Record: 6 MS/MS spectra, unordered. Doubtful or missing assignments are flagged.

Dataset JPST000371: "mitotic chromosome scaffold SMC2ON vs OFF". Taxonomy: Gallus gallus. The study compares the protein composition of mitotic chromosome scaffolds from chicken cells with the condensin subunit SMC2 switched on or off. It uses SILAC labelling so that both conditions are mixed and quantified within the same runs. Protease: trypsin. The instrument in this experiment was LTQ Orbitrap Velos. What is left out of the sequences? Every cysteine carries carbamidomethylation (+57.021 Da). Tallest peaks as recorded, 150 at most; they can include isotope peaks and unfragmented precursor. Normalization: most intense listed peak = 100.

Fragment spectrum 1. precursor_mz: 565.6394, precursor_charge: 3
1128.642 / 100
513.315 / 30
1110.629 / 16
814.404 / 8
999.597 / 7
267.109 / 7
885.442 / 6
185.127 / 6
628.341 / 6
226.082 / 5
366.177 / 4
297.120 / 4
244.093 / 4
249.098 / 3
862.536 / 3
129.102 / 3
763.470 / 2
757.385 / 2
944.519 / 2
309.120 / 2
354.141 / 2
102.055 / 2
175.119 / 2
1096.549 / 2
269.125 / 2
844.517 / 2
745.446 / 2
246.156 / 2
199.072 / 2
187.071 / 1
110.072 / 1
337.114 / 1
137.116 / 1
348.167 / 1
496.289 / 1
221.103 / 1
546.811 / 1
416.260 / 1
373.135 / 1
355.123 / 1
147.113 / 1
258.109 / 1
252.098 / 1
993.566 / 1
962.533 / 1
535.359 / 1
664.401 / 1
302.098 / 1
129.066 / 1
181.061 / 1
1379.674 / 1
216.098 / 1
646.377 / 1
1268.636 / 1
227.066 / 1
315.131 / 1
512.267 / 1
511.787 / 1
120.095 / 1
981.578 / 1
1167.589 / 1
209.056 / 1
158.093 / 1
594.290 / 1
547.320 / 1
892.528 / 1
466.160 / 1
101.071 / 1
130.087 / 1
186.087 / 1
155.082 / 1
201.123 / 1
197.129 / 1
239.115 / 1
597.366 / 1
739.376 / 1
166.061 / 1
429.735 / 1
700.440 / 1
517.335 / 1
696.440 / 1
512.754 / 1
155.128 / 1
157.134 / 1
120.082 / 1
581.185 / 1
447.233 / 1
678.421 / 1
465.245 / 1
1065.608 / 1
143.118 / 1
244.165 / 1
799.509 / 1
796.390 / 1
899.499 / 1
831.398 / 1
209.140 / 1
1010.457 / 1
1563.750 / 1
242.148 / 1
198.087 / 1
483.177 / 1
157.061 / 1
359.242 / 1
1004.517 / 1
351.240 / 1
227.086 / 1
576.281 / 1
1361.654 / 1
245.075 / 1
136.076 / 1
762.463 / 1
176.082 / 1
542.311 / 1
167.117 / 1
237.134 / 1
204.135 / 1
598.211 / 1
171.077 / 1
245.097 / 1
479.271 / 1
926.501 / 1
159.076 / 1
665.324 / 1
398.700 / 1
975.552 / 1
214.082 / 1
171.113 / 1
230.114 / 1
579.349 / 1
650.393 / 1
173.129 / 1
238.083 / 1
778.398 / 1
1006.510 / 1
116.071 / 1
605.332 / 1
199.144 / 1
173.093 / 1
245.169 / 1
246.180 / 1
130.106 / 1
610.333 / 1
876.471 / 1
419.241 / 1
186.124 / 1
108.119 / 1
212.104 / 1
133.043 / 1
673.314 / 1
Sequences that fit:
  LALQTAPEQHKQSSR isolated at M+1 (speculative, 35%)
Fragment ions: 101.071 is Imm-Q | 102.055 is Imm-E | 110.072 is Imm-H | 157.134 is a2 | 158.093 is y1-NH3 | 167.117 is b2-H2O | 175.119 is y1 | 185.127 is b2 | 605.332 is y5 | 1096.549 is y9 | 1167.589 is y10 | 1268.636 is y11 | 1379.674 is y12-NH3

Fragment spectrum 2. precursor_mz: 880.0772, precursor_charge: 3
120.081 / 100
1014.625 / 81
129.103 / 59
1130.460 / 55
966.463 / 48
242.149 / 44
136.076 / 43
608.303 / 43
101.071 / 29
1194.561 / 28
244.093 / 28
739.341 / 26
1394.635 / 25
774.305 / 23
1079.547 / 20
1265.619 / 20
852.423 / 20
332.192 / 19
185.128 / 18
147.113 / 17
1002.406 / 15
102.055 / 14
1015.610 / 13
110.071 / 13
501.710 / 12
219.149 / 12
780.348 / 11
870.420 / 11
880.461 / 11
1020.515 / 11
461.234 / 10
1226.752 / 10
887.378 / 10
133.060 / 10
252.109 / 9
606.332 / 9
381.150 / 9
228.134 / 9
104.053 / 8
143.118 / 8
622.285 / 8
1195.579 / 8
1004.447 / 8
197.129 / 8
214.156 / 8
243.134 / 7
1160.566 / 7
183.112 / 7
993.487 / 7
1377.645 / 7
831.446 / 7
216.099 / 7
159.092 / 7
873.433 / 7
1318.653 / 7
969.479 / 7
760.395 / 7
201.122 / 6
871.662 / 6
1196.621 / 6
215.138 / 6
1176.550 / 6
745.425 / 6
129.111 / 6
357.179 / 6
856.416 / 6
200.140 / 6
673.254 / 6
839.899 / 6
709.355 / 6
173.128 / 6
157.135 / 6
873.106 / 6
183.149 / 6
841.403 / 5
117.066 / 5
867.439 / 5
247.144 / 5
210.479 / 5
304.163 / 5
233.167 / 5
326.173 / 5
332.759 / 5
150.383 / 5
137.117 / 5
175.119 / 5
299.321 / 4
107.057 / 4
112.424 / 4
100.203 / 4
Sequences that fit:
  NHEYETLDQLEADLNLMFENAK isolated at M+1 (firm, 99%)
Formula: C114H173N29O41S | Bonds covered: 18 of 21 | Protein's organism: Gallus gallus | Stretches of unproven order: N1-H2, Y4-E5, N20-A21
Fragment ions: 101.071 is Imm-Q | 102.055 is Imm-E | 104.053 is Imm-M | 110.071 is Imm-H | 120.081 is Imm-F | 129.103 is y1-H2O | 136.076 is Imm-Y | 147.113 is y1 | 197.129 is TL-H2O internal | 200.140 is y2-H2O | 201.122 is y2-NH3 | 214.156 is QL-CO internal | 215.138 is TL internal | 216.099 is DQ-CO internal | 228.134 is LN internal | 242.149 is QL internal | 243.134 is LE internal | 244.093 is DQ internal | 252.109 is b2 | 332.192 is y3 | 381.150 is b3 | 461.234 is y4 | 501.710 is b8²⁺ | 608.303 is y5 | 622.285 is b10²⁺ | 673.254 is b5 | 739.341 is y6 | 774.305 is b6 | 852.423 is y7 | 887.378 is b7 | 966.463 is y8 | 1002.406 is b8 | 1079.547 is y9 | 1130.460 is b9 | 1176.550 is y10-H2O | 1194.561 is y10 | 1265.619 is y11 | 1377.645 is y12-NH3 | 1394.635 is y12

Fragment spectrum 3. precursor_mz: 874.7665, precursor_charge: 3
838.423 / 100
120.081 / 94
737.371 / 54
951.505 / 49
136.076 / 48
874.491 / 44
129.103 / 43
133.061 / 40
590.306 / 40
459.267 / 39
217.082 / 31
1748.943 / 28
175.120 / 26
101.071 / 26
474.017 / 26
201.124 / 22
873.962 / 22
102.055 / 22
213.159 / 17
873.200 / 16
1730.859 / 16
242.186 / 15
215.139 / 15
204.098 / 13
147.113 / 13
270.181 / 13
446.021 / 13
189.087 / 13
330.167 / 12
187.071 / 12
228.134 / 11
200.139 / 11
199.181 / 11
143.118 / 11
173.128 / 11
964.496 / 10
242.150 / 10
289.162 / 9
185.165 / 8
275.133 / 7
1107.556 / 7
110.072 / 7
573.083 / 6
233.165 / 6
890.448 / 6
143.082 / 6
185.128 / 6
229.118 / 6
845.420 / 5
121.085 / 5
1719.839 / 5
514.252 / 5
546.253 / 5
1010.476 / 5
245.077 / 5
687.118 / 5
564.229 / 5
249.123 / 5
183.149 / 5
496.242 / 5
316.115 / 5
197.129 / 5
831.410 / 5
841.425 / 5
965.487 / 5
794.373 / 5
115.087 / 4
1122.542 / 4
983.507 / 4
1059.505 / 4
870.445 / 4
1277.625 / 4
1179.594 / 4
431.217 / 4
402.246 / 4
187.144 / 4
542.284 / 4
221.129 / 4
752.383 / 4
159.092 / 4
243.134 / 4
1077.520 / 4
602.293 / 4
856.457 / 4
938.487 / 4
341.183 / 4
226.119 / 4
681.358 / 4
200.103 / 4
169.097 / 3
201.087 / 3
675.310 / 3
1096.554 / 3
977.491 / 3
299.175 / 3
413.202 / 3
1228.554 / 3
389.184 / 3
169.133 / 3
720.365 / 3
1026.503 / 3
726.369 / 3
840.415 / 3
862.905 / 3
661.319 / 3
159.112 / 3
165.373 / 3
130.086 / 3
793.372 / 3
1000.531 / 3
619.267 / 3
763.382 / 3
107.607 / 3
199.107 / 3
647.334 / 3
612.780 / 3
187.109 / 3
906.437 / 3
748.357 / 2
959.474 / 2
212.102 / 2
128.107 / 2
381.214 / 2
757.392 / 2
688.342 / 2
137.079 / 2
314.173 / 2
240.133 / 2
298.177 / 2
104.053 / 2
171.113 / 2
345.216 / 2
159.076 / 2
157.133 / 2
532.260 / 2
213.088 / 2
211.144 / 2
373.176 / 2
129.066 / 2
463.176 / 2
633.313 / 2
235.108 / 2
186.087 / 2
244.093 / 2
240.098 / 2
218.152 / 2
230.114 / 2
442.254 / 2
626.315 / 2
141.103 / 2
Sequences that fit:
  SEITTFDSLTFAEDLLTFMGINR isolated at M+1 (firm, 99%)
Formula: C117H181N27O39S | Bonds covered: 13 of 22 | Protein's organism: Gallus gallus | Stretches of unproven order: F6-L15
Fragment ions: 102.055 is Imm-E | 104.053 is Imm-M | 120.081 is Imm-F | 121.085 is Imm-F+i | 143.118 is GI-CO internal | 171.113 is GI internal | 173.128 is SL-CO internal | 175.120 is y1 | 187.144 is IT-CO internal | 189.087 is a2 | 197.129 is IT-H2O internal | 200.139 is IN-CO internal | 201.087 is AE internal | 201.124 is SL internal | 215.139 is IT internal | 217.082 is b2 | 221.129 is TF-CO internal | 228.134 is IN internal | 229.118 is DL internal | 243.134 is EI internal | 245.077 is ED internal | 249.123 is TF internal | 289.162 is y2 | 316.115 is AED internal | 330.167 is b3 | 402.246 is y3 | 413.202 is b4-H2O | 431.217 is b4 | 459.267 is y4 | 514.252 is b5-H2O | 532.260 is b5 | 590.306 is y5 | 661.319 is b6-H2O | 737.371 is y6 | 838.423 is y7 | 845.420 is y22³⁺ | 951.505 is y8 | 1077.520 is b10-H2O

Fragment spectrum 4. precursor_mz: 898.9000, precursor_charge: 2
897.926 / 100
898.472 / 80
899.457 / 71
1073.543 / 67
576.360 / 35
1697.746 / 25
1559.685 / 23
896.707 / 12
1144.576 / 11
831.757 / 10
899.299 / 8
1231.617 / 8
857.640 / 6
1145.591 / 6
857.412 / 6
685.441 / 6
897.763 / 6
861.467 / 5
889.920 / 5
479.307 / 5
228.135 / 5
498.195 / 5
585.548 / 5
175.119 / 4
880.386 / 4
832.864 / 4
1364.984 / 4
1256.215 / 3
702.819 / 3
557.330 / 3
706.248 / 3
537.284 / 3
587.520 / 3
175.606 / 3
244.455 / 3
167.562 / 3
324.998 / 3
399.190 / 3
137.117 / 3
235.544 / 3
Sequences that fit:
  SSSSGCSAPDGNNPPLNK[+8.0142] (good, 90%)
Formula: C64[13C]6H113N21[15N]2O30S | Bonds covered: 6 of 17 | Protein's organism: Gallus gallus | Stretches of unproven order: S1-C6, P9-D10, G11-N13, P15-K18
Fragment ions: 137.117 is y1-H2O | 228.135 is LN internal | 479.307 is y4 | 498.195 is PDGNN internal | 576.360 is y5 | 706.248 is b8-H2O | 861.467 is y8 | 1073.543 is y10 | 1144.576 is y11 | 1231.617 is y12

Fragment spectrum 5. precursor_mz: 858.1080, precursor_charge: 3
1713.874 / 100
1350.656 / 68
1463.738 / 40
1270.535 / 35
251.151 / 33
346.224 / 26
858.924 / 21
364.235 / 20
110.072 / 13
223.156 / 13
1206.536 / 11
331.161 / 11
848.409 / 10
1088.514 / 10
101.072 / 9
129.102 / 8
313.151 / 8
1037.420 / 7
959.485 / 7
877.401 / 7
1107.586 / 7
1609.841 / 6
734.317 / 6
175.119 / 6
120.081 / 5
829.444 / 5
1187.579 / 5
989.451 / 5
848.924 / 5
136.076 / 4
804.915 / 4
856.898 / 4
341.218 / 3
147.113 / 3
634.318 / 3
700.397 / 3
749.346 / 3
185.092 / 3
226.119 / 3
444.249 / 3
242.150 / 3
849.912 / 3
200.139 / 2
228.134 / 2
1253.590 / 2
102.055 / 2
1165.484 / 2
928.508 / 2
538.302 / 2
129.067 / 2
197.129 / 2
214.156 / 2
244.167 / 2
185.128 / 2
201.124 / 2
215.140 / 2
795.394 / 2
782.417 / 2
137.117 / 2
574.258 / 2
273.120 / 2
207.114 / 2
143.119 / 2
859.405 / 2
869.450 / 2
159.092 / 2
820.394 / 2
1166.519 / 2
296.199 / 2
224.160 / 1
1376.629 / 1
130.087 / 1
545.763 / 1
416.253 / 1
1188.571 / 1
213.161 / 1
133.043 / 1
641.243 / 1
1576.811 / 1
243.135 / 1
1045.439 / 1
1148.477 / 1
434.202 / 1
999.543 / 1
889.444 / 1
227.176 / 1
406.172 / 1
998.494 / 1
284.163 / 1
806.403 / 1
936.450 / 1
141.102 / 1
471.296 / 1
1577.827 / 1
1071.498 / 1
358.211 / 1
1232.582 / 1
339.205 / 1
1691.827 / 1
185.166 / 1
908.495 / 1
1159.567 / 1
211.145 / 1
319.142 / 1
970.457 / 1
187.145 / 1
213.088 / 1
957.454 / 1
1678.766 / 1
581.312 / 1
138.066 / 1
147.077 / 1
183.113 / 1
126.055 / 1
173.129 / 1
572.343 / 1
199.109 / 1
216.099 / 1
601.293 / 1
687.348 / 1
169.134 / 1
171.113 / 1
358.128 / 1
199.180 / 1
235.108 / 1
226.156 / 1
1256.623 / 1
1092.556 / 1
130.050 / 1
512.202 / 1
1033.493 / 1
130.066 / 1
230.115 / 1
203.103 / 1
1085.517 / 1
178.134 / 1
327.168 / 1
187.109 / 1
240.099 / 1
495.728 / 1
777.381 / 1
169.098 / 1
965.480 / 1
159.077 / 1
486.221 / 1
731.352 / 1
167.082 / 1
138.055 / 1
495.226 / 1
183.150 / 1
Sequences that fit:
  NGFSSVQPTPLQSTQAVEGATGPAVK isolated at M+1 (fair, 80%)
Fragment ions: 101.072 is Imm-Q | 102.055 is Imm-E | 120.081 is Imm-F | 129.102 is y1-H2O | 130.087 is y1-NH3 | 147.113 is y1 | 319.142 is b3 | 406.172 is b4 | 471.296 is y5 | 572.343 is y6 | 574.258 is b6-H2O | 700.397 is y8 | 829.444 is y9 | 869.450 is y18-NH3²⁺ | 928.508 is y10 | 999.543 is y11 | 1256.623 is b12

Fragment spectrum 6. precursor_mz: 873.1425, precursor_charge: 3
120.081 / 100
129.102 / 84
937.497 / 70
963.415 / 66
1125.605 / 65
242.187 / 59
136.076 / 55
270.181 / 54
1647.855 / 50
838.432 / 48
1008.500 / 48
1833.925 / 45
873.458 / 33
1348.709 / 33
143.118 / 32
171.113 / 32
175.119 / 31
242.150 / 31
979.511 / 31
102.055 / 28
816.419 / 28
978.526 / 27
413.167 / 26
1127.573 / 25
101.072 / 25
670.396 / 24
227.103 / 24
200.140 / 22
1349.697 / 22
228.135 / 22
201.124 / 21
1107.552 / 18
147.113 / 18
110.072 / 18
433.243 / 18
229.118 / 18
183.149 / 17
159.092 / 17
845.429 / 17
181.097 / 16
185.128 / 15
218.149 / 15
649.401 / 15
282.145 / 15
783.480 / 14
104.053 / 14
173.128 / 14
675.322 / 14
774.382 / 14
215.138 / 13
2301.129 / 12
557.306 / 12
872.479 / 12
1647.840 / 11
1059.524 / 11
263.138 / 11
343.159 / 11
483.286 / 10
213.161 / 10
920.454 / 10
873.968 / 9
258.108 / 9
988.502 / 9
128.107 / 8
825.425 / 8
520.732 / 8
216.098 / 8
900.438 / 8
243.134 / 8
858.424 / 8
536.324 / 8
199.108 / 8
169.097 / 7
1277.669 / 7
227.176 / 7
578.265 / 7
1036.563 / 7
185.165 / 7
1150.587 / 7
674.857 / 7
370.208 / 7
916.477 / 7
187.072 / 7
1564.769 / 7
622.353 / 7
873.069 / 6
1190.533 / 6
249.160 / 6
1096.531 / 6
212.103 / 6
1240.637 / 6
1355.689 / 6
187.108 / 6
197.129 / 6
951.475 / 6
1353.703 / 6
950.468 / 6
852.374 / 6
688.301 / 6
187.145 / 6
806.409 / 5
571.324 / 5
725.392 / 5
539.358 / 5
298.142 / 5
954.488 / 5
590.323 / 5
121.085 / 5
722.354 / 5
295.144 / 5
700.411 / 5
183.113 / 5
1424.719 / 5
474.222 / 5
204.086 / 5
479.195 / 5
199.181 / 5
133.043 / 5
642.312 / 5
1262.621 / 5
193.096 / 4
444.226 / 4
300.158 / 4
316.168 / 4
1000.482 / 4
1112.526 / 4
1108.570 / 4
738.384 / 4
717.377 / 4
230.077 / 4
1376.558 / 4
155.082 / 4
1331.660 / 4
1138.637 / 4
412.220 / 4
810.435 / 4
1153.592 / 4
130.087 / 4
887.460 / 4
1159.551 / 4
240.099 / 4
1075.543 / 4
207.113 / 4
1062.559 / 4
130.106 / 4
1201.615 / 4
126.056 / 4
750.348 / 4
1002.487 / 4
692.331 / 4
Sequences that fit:
  AVAMALLLWPTTPTNVVTDSAFVAK isolated at M+1 (firm, 99%)
Formula: C121H194N28O34S | Bonds covered: 14 of 24 | Stretches of unproven order: A1-V2, M4-A5, P10-T12, P13-N15, T18-D19, S20-V23
Fragment ions: 104.053 is Imm-M | 120.081 is Imm-F | 121.085 is Imm-F+i | 129.102 is y1-H2O | 130.087 is y1-NH3 | 130.106 is y1-H2O+i | 143.118 is a2 | 147.113 is y1 | 159.092 is Imm-W | 171.113 is b2 | 200.140 is y2-H2O | 201.124 is y2-NH3 | 218.149 is y2 | 242.150 is b3 | 316.168 is MAL internal | 412.220 is PTNV internal | 444.226 is b5 | 557.306 is b6 | 622.353 is y6 | 670.396 is b7 | 674.857 is y13²⁺ | 783.480 is b8 | 838.432 is y8 | 937.497 is y9 | 1036.563 is y10 | 1348.709 is y13 | 1647.855 is y16 | 1833.925 is y17